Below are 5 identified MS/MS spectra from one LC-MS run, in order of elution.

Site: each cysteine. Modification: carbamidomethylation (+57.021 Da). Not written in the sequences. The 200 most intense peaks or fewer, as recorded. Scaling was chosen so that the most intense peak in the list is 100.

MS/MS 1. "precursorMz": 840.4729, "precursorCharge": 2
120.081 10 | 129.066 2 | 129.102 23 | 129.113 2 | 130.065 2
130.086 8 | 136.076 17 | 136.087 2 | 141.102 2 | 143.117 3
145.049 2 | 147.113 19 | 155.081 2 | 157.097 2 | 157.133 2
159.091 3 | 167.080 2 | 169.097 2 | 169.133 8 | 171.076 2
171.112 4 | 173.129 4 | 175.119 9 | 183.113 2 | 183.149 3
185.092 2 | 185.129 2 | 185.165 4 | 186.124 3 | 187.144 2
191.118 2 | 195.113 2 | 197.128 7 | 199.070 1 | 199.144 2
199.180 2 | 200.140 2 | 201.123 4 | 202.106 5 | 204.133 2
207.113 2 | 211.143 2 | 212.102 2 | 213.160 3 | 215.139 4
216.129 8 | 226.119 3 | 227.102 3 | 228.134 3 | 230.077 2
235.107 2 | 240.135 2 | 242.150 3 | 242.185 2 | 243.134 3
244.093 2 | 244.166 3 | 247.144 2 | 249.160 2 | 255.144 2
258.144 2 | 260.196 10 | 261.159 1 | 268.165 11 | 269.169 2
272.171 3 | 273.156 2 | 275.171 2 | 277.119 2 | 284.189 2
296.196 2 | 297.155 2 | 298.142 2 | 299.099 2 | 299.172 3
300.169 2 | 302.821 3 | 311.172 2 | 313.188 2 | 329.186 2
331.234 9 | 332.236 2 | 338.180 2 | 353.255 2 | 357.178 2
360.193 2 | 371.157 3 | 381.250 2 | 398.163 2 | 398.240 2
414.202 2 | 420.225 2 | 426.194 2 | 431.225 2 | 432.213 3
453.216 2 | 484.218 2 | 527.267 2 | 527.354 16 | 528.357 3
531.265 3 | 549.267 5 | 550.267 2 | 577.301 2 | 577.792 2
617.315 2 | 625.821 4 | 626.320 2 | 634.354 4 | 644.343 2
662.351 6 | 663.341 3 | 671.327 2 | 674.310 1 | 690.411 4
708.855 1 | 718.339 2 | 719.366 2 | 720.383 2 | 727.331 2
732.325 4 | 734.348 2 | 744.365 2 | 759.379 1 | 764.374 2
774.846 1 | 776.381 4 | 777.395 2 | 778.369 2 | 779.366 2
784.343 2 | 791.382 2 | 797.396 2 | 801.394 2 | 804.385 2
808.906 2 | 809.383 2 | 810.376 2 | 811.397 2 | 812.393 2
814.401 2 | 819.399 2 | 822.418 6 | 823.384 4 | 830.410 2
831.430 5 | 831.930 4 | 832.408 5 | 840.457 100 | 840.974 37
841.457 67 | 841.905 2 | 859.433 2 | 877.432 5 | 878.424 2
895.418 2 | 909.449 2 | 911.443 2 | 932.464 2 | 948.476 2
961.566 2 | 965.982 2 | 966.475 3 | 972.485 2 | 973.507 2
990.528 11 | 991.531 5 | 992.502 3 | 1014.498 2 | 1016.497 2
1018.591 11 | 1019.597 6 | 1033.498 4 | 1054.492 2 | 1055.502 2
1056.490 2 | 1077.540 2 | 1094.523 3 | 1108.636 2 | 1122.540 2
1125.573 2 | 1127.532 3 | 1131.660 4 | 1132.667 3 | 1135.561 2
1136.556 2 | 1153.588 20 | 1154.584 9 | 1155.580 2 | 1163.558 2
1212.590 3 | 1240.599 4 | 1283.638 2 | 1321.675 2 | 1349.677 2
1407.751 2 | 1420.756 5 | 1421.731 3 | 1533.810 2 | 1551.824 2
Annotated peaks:
  147.113 y1 +K
  260.196 y2 +I
  331.234 y3 +A
  527.354 y5 +PV
  690.411 y6 +Y
  961.566 y9 +GTI
  1018.591 y10 +G
  1131.660 y11 +I
  1551.824 y15
  186.124 b2 +KG
  273.156 b3 +S
  420.225 b4 +F
  549.267 b5 +E
  662.351 b6 +I
  719.366 b7 +G
  776.381 b8 +G
  877.432 b9 +T
  990.528 b10 +I
  1153.588 b11 +Y
  577.301 b11++
  625.821 b12++ +P
  1420.756 b14 +VA
  1533.810 b15 +I
  129.102 y1-H2O
  130.086 y1-NH3
  242.185 y2-H2O
  169.097 b2-NH3
  255.144 b3-H2O
  531.265 b5-H2O
  644.343 b6-H2O
  759.379 b8-NH3
  859.433 b9-H2O
  973.507 b10-NH3
  1135.561 b11-H2O
  1136.556 b11-NH3
  617.315 b12-NH3++
  634.354 a6
  157.133 internal AI-CO
  169.133 internal PV-CO
  185.129 internal AI
  187.144 internal TI-CO
  197.128 internal PV
  207.113 internal SF-CO
  215.139 internal TI
  235.107 internal SF
  243.134 internal EI
  268.165 internal PVA
  277.119 internal FE
  357.178 internal EIGG
  360.193 internal YPV
  381.250 internal PVAI
  431.225 internal YPVA
  120.081 Imm-F
  136.076 Imm-Y
  269.169 internal PVA isotope
  332.236 y3 isotope
  528.357 y5 isotope
  550.267 b5 isotope
  626.320 b12++ isotope
  991.531 b10 isotope
  1019.597 y10 isotope
  1132.667 y11 isotope
  1154.584 b11 isotope
  1155.580 b11 2nd isotope
Likeliest peptide: KGSFEIGGTIYPVAIK
Match confidence: 99%
Elemental formula: C79H126N18O22 | Monoisotopic mass: 1678.9294 Da | Measured neutral mass: 1678.931 Da
Likely also present: LGGAVLSFSEATSSVQK (2+), giving b2 171.112, b3 228.134, y2 275.171, b4 299.172, b5 398.240, y7 720.383, y12 1283.638

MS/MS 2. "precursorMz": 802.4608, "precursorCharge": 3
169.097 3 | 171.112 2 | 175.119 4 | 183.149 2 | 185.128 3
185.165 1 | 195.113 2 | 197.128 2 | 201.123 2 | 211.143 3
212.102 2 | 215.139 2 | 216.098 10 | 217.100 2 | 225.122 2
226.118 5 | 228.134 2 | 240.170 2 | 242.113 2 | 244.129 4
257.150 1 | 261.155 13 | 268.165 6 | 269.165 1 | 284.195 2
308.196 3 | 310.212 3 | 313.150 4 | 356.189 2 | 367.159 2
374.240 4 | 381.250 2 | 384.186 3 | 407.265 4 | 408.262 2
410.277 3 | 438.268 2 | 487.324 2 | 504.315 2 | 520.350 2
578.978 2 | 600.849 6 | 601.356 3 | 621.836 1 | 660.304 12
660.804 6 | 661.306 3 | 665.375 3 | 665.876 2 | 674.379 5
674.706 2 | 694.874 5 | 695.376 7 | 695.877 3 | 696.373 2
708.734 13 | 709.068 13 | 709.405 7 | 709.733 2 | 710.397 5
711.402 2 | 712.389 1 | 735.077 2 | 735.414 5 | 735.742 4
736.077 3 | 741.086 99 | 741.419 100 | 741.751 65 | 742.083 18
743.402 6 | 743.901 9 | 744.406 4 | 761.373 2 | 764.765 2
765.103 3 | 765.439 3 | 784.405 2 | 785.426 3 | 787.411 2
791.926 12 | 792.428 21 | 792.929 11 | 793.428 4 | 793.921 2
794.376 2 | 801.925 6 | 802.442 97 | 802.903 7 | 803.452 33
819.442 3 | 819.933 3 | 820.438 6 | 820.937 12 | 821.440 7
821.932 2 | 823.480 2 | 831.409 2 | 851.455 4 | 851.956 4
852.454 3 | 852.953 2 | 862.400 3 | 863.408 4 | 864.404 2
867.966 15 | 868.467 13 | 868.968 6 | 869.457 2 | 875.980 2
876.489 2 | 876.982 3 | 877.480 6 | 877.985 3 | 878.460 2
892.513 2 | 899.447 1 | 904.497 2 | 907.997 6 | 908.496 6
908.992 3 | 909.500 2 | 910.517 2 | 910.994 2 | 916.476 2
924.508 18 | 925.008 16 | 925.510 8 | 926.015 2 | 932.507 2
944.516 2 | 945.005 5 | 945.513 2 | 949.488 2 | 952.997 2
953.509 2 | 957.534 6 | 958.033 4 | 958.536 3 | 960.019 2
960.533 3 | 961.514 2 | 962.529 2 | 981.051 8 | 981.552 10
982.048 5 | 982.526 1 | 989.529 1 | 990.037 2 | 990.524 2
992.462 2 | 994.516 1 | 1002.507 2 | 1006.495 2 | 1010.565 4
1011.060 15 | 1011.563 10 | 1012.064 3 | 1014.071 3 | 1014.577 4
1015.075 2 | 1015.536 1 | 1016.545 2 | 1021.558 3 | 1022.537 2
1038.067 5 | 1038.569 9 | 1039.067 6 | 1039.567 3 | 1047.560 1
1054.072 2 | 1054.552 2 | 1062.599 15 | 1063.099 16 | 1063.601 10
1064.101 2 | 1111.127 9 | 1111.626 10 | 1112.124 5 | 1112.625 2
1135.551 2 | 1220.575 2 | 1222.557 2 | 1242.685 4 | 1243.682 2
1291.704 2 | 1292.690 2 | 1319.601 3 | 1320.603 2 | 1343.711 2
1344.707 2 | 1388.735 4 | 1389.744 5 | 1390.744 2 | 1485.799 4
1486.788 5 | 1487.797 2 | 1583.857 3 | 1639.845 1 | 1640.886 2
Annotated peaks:
  261.155 y2 +NK
  374.240 y3 +I
  487.324 y4 +I
  600.849 y10++
  665.375 y11++ +E
  787.411 y13++ +ED
  851.455 y14++ +K
  907.997 y15++ +I
  957.534 y16++ +V
  1014.071 y17++ +L
  1062.599 y18++ +P
  708.734 y18+++
  1111.127 y19++ +P
  741.086 y19+++
  764.765 y20+++ +A
  185.128 b2 +LA
  960.019 b17++
  244.129 y2-NH3
  601.356 y10++ isotope
  665.876 y11++ isotope
  709.068 y18+++ isotope
  709.405 y18+++ 2nd isotope
  709.733 y18+++ 3rd isotope
  741.419 y19+++ isotope
  741.751 y19+++ 2nd isotope
  742.083 y19+++ 3rd isotope
  765.103 y20+++ isotope
  765.439 y20+++ 2nd isotope
  851.956 y14++ isotope
  852.454 y14++ 2nd isotope
  852.953 y14++ 3rd isotope
  908.496 y15++ isotope
  908.992 y15++ 2nd isotope
  909.500 y15++ 3rd isotope
  958.033 y16++ isotope
  958.536 y16++ 2nd isotope
  1014.577 y17++ isotope
  1015.075 y17++ 2nd isotope
  1063.099 y18++ isotope
  1063.601 y18++ 2nd isotope
  1064.101 y18++ 3rd isotope
  1111.626 y19++ isotope
  1112.124 y19++ 2nd isotope
  1112.625 y19++ 3rd isotope
Likeliest peptide: LAPPLVIKEDEIRESVEIINK
Match confidence: 99%
Elemental formula: C108H185N27O34 | Monoisotopic mass: 2404.3577 Da | Measured neutral mass: 2404.361 Da

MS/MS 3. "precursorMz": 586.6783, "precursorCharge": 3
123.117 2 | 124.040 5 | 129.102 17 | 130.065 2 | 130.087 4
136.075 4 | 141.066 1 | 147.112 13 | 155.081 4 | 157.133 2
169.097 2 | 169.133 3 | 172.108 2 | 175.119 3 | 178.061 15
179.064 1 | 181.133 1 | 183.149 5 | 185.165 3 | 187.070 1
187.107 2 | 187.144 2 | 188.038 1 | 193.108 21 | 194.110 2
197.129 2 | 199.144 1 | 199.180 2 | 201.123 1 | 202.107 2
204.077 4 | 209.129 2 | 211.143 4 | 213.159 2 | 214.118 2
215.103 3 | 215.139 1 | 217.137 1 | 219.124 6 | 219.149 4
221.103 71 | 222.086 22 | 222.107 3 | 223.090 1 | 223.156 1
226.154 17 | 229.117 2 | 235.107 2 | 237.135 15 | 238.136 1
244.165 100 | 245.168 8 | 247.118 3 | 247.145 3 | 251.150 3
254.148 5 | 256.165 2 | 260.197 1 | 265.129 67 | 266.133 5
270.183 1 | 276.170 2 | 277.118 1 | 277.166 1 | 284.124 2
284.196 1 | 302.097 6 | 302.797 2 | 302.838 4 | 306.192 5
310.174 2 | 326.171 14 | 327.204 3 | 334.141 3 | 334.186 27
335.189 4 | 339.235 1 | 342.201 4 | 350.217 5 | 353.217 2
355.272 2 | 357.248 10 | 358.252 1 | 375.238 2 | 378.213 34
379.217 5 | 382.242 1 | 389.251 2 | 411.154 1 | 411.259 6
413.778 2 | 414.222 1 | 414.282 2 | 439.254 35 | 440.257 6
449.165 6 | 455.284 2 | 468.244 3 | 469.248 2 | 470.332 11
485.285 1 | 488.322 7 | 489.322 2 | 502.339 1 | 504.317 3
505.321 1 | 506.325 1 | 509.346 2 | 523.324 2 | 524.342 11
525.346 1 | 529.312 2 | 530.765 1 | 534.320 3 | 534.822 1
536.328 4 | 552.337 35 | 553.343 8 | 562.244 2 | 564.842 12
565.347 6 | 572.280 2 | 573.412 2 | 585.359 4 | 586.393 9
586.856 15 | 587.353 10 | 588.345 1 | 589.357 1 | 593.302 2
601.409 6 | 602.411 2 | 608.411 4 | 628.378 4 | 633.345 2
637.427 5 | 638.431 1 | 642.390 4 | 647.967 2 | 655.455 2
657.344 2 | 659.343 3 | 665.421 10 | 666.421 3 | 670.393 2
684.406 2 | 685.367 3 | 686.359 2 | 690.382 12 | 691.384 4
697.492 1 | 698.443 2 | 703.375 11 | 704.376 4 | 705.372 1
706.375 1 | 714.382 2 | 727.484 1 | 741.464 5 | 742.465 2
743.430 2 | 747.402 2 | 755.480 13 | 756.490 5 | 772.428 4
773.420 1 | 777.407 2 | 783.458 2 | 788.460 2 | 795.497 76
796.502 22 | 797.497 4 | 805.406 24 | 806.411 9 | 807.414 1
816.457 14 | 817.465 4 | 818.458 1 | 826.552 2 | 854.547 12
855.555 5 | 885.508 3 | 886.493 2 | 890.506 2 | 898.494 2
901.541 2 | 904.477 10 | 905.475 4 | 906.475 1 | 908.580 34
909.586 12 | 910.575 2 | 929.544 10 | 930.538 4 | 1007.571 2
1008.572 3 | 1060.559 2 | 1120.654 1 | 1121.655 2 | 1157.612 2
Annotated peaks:
  147.112 y1 +K
  244.165 y2 +P
  357.248 y3 +L
  504.317 y4 +F
  690.382 y6 +GE
  805.406 y7 +D
  904.477 y8 +V
  1060.559 y10 +GV
  1157.612 y11 +P
  247.145 b2 +VF
  375.238 b3 +K
  488.322 b4 +I
  601.409 b5 +I
  755.480 b7 +PG
  854.547 b8 +V
  129.102 y1-H2O
  130.087 y1-NH3
  226.154 y2-H2O
  219.149 a2
  573.412 a5
  727.484 a7
  826.552 a8
  254.148 internal PGV
  256.165 internal GVV
  302.097 internal DGE
  334.141 internal GEF
  353.217 internal PGVV
  355.272 internal KII
  389.251 internal FKI
  449.165 internal DGEF
  468.244 internal PGVVD
  502.339 internal FKII
  245.168 y2 isotope
  358.252 y3 isotope
  469.248 internal PGVVD isotope
  489.322 b4 isotope
  505.321 y4 isotope
  602.411 b5 isotope
  691.384 y6 isotope
  756.490 b7 isotope
  806.411 y7 isotope
  807.414 y7 2nd isotope
  855.555 b8 isotope
  905.475 y8 isotope
  906.475 y8 2nd isotope
Likeliest peptide: VFKIIPGVVDGEFLPK
Match confidence: 99%
Elemental formula: C86H136N18O21 | Monoisotopic mass: 1757.0127 Da | Measured neutral mass: 1757.013 Da

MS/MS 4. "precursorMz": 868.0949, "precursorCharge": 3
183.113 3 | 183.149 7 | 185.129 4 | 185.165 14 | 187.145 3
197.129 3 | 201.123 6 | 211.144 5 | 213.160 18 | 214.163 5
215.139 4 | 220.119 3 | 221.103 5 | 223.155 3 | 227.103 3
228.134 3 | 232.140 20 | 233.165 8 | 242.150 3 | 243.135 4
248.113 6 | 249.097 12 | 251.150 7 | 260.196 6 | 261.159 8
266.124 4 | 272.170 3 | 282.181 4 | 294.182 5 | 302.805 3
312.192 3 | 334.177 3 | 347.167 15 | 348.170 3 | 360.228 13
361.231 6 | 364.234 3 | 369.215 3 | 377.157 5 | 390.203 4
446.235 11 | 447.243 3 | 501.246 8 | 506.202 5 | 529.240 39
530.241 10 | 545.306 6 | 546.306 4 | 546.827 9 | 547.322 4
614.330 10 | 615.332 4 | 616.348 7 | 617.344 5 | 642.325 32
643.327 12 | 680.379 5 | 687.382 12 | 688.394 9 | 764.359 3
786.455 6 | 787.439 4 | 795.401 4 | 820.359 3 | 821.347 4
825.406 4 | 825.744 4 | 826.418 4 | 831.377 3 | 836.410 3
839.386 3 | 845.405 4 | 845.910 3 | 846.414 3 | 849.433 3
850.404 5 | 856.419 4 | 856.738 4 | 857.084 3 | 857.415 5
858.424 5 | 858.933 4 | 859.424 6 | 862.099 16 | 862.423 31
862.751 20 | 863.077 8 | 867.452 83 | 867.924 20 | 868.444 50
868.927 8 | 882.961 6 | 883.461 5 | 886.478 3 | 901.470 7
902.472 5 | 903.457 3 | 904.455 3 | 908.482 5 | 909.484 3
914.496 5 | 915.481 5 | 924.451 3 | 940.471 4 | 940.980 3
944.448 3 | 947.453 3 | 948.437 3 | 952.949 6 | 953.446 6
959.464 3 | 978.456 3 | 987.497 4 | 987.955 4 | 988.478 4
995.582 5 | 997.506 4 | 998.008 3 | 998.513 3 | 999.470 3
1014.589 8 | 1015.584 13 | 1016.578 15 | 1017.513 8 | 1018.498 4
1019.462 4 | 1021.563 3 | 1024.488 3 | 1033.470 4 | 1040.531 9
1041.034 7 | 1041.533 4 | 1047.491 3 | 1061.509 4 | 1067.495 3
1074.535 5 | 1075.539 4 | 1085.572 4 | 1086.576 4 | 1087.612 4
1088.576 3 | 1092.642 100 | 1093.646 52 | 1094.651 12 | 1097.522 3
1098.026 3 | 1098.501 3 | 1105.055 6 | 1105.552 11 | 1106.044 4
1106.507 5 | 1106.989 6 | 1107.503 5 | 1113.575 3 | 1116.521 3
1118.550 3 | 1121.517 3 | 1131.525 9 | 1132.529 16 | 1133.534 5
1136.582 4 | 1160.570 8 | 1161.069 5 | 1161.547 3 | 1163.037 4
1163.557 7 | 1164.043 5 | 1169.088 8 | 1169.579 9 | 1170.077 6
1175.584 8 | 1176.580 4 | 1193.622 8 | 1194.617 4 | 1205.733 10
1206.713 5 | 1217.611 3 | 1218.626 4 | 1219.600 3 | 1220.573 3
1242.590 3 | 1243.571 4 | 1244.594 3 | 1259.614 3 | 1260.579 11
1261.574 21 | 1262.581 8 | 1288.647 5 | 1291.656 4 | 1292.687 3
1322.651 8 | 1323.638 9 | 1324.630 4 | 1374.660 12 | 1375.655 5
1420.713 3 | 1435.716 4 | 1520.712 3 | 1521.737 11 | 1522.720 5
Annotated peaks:
  260.196 y2 +IK
  187.145 y3++ +L
  680.379 y5 +CF
  795.401 y6 +D
  908.482 y7 +I
  882.961 y14++
  940.471 y15++ +D
  1040.531 y17++ +SL
  1105.055 y18++ +E
  1169.088 y19++ +Q
  825.406 y20+++ +H
  266.124 b2 +QH
  446.235 y7-NH3++
  1160.570 y19-NH3++
  248.113 b2-H2O
  249.097 b2-NH3
  377.157 b3-NH3
  506.202 b4-NH3
  820.359 b7-H2O
  821.347 b7-NH3
  1047.491 b9-H2O
  1161.547 b10-H2O
  839.386 b14-NH3++
  952.949 b16-H2O++
  1033.470 b17-NH3++
  1106.507 b18-H2O++
  1106.989 b18-NH3++
  1163.037 b19-H2O++
  1219.600 b20-H2O++
  862.099 parent-H2O+++
  862.423 parent-NH3+++
  825.744 y20+++ isotope
  862.751 parent-NH3+++ isotope
  883.461 y14++ isotope
  909.484 y7 isotope
  940.980 y15++ isotope
  953.446 b16-H2O++ isotope
  1041.034 y17++ isotope
  1041.533 y17++ 2nd isotope
  1105.552 y18++ isotope
  1161.069 y19-NH3++ isotope
Likeliest peptide: QHQESLDINNPRDFIDCFLIK
Match confidence: 90%
Elemental formula: C114H176N32O36S | Monoisotopic mass: 2601.2646 Da | Measured neutral mass: 2601.263 Da

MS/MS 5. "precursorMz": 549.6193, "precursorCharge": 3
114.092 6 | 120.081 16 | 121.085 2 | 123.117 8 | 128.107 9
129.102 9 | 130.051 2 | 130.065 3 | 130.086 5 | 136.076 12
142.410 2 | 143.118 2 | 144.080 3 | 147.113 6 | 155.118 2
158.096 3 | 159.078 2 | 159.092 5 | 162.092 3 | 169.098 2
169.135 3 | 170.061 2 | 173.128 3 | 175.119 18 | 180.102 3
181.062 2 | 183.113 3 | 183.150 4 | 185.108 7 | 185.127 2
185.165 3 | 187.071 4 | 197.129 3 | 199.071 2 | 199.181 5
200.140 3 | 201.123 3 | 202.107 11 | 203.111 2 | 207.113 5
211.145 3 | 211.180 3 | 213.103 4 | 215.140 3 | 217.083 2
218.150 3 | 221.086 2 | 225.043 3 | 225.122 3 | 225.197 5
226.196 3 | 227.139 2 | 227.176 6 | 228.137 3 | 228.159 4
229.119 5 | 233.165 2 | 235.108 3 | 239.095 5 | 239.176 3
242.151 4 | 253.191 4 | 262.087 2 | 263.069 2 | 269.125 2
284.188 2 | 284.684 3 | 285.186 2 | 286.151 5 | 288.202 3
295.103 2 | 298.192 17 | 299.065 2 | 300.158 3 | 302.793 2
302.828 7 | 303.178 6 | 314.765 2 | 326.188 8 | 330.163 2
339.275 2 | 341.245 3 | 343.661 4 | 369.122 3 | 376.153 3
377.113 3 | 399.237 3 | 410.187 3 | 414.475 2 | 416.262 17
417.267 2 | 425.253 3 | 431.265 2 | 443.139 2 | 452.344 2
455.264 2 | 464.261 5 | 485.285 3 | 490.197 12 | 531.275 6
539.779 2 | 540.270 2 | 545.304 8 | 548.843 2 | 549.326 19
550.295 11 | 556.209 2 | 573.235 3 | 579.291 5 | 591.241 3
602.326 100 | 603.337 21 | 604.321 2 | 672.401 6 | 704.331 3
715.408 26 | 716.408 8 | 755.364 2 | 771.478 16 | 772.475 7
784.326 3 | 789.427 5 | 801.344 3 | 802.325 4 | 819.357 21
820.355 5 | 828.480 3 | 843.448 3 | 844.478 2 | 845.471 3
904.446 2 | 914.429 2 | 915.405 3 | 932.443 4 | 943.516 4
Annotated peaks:
  175.119 y1 +R
  303.178 y2 +Q
  416.262 y3 +L
  545.304 y4 +E
  602.326 y5 +G
  715.408 y6 +L
  943.516 y8 +DL
  229.119 b2 +ID
  376.153 b3 +M(+15.99)
  490.197 b4 +N
  704.331 b6 +LT
  819.357 b7 +D
  932.443 b8 +L
  158.096 y1-NH3
  286.151 y2-NH3
  399.237 y3-NH3
  801.344 b7-H2O
  802.325 b7-NH3
  914.429 b8-H2O
  915.405 b8-NH3
  201.123 a2
  904.446 a8
  159.078 internal GE-CO
  187.071 internal GE
  197.129 internal LT-H2O
  199.071 internal TD-H2O
  199.181 internal LL-CO
  215.140 internal LT
  217.083 internal TD
  227.176 internal LL
  242.151 internal LQ
  262.087 internal M(+15.99)N
  263.069 internal DM(+15.99)
  300.158 internal LGE
  377.113 internal DM(+15.99)N
  417.267 y3 isotope
  716.408 y6 isotope
  820.355 b7 isotope
Likeliest peptide: IDM(+15.99)NLTDLLGELQR
Match confidence: 98%
Elemental formula: C69H119N19O25S | Monoisotopic mass: 1645.8345 Da | Measured neutral mass: 1645.836 Da

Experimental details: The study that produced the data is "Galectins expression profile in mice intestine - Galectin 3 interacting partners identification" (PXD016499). Derived from Mus musculus. Digestion of the proteins employed trypsin. MS2 fragmentation method: HCD.